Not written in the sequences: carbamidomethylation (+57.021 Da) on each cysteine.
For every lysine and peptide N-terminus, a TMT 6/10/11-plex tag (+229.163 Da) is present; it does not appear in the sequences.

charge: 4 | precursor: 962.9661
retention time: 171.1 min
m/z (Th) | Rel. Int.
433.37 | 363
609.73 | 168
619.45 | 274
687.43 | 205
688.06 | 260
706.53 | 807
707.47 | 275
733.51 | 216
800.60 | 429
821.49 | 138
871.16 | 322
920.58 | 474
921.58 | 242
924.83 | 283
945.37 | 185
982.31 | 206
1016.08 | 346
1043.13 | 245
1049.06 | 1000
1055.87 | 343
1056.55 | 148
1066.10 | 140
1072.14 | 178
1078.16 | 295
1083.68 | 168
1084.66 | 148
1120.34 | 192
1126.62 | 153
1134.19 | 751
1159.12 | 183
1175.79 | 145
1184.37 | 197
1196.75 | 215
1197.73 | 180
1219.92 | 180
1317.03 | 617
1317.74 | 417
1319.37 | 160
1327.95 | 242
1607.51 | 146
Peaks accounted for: {"y2": 433.37, "y3": 619.45, "y4": 706.53, "y9^2": 609.73, "y10^2": 687.43, "y16^2": 924.83, "y17^2": 982.31, "y18^2": 1055.87, "y19^2": 1120.34, "y20^2": 1184.37, "y21^2": 1219.92, "y29^3": 1126.62, "b6": 821.49, "b7": 920.58, "b8": 1083.68, "b9": 1196.75, "b23^2": 1317.03, "b5-17": 733.51, "y4 M+1": 707.47, "b7 M+1": 921.58, "b9 M+1": 1197.73}
Suggested sequence: NGADYAVYINTAQEFDGSDSGARPDEAVSWGK (99%)
Theoretical neutral mass: 3847.8331 Da; Matched intensity: 51%; Cleavages seen: 16 of 31; Protein: Deoxyhypusine synthase (DHPS, P49366); Position in protein: 298-329; Order not fixed by the main ion series: N1-A3, D4-A6, N10-T11, G17-A22, P24-V28, G31-K32

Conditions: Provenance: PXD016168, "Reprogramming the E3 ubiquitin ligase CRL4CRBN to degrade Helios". Origin (species): Homo sapiens. Recorded for this sample: run type: fraction series; strain: Jurkat; material: cells; health: T-cell acute lymphoblastic leukemia cell line; time: 4 hours; tmt channels: vehicle (DMSO) x3, ALV1 1 µM, ALV2 1 µM; fraction: 21. Protease used: trypsin. The measurements used Orbitrap Fusion Lumos as the mass spectrometer and CID for fragmentation. Fragments were measured at unit resolution, so match them within 0.5 m/z.